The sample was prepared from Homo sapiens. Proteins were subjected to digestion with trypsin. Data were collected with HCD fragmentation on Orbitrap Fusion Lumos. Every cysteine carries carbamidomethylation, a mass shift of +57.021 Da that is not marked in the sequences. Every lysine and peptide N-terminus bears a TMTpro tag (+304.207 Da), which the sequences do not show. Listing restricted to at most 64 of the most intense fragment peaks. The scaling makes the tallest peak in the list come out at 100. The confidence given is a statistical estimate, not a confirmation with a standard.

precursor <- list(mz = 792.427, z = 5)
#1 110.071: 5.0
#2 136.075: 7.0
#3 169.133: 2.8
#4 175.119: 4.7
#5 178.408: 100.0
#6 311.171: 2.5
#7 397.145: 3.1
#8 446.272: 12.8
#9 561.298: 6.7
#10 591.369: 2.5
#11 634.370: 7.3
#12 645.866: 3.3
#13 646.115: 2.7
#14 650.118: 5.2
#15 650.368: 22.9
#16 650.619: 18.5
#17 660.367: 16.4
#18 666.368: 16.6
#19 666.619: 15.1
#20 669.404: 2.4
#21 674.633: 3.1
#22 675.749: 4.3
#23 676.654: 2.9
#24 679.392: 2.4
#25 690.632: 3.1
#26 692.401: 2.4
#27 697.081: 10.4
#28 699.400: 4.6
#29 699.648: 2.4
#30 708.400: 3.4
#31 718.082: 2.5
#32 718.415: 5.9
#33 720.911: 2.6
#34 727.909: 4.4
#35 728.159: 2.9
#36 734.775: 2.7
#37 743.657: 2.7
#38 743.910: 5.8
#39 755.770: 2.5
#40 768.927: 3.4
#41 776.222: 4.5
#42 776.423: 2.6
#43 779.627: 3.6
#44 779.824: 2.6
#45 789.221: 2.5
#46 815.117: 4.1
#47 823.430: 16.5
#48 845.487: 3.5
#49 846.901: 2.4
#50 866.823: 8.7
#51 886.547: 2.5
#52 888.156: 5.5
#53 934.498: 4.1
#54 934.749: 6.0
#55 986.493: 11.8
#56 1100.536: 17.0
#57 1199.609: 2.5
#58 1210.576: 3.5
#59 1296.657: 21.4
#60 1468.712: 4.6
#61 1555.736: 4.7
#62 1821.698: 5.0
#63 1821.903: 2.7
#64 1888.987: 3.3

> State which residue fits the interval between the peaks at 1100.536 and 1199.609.
A difference of 99.073 is observed; it matches valine (V), residue mass 99.068.

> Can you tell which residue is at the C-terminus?
Arginine (R).

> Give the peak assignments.
H immonium at 110.071 | Y immonium at 136.075 | y1 at 175.119 | int PVN at 311.171 | int HSGD at 397.145 | y4 at 446.272 | y5 at 561.298 | y6 at 660.367 | b10^3 at 669.404 | b11^3 at 718.415 | precursor-CH4SO^5 at 779.627 | precursor-CH4SO^5 13C at 779.824 | y7 at 823.430 | y15^2 at 846.901 | b16^3 at 888.156 | y8 at 986.493 | y9 at 1100.536 | y10 at 1199.609 | y11 at 1296.657 | y13 at 1468.712 | y14 at 1555.736

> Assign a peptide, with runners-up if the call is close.
1. AKSM[Oxidation]KFVDGLM[Oxidation]IHSGDPVNYYVDTAVR (prob. 99%)